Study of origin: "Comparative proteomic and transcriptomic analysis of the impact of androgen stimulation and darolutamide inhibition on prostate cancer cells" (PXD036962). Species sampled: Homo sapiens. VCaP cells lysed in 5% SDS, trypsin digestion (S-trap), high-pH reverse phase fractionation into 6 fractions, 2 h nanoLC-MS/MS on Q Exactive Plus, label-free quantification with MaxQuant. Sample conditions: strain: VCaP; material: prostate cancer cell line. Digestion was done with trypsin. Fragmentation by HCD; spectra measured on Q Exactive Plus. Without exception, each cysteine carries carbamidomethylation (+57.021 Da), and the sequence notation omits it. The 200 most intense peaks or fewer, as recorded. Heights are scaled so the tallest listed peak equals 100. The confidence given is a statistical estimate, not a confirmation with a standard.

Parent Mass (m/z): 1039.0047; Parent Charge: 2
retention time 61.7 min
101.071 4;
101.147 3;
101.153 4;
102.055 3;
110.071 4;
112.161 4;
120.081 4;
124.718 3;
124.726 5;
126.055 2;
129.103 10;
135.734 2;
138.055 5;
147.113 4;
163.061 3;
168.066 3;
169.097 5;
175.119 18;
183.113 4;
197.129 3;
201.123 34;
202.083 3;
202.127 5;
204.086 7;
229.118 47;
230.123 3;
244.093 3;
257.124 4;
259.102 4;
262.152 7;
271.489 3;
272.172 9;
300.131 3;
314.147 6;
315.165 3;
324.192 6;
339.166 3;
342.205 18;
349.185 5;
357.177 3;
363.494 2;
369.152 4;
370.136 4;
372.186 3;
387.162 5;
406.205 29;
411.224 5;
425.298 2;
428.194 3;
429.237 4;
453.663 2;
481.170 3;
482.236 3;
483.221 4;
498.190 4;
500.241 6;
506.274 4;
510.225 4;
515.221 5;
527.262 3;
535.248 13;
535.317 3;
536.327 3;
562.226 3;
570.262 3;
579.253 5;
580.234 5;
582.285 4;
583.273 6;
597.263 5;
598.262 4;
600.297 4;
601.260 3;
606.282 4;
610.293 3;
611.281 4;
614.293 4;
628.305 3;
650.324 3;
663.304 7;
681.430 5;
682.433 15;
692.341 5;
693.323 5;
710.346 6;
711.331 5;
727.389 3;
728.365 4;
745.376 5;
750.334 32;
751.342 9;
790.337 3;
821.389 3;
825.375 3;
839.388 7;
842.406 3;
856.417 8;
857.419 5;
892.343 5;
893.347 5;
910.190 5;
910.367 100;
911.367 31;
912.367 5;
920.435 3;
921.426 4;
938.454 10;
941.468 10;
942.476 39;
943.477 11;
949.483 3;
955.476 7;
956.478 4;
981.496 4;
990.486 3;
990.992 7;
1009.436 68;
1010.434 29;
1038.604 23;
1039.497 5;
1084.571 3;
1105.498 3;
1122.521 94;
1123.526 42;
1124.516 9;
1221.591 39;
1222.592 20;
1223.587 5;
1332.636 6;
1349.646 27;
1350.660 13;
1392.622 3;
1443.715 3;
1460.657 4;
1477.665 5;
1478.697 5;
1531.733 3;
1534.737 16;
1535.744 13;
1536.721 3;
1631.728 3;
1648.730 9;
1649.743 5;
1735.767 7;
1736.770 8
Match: DILSNGQQVLVCSQEGSSR
Chance of being right: 99%
Mods: only the fixed ones; Elemental formula: C83H141N27O33S; Calculated mass: 2075.9906 Da; Precursor mass error: +2.1 ppm; Matched intensity: 67%; Bond coverage: 18 of 18; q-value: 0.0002; From protein: ATP-dependent (S)-NAD(P)H-hydrate dehydratase (NAXD, Q8IW45); Location: 250-268; Residues whose order the peaks leave open: none
Peak annotations: imm(Q) = 101.071 | imm(E) = 102.055 | y1 = 175.119 | a2 = 201.123 | int(SN) = 202.083 | a2 isotope = 202.127 | b2 = 229.118 | b2 isotope = 230.123 | int(QQ) = 257.124 | int(SNG) = 259.102 | y2 = 262.152 | int(NGQ) = 300.131 | int(GQQ) = 314.147 | int(LSN) = 315.165 | b3-H2O = 324.192 | b3 = 342.205 | y3 = 349.185 | int(LSNG) = 372.186 | int(SNGQ) = 387.162 | y4 = 406.205 | b4-H2O = 411.224 | b4 = 429.237 | y5 = 535.248 | b6-H2O = 582.285 | b6-NH3 = 583.273 | b6 = 600.297 | y6 = 663.304 | b7-H2O = 710.346 | b7-NH3 = 711.331 | b7 = 728.365 | y7 = 750.334 | y7 isotope = 751.342 | b8-NH3 = 839.388 | b8 = 856.417 | b8 isotope = 857.419 | y8-NH3 = 893.347 | y8 = 910.367 | y8 isotope = 911.367 | y8 2nd isotope = 912.367 | b9-NH3 = 938.454 | b9 = 955.476 | b9 isotope = 956.478 | y18++ = 981.496 | y9 = 1009.436 | y9 isotope = 1010.434 | y10-NH3 = 1105.498 | y10 = 1122.521 | y10 isotope = 1123.526 | y11 = 1221.591 | y11 isotope = 1222.592 | y11 2nd isotope = 1223.587 | y12-NH3 = 1332.636 | y12 = 1349.646 | y12 isotope = 1350.660 | y14 = 1534.737 | y14 isotope = 1535.744 | y15-NH3 = 1631.728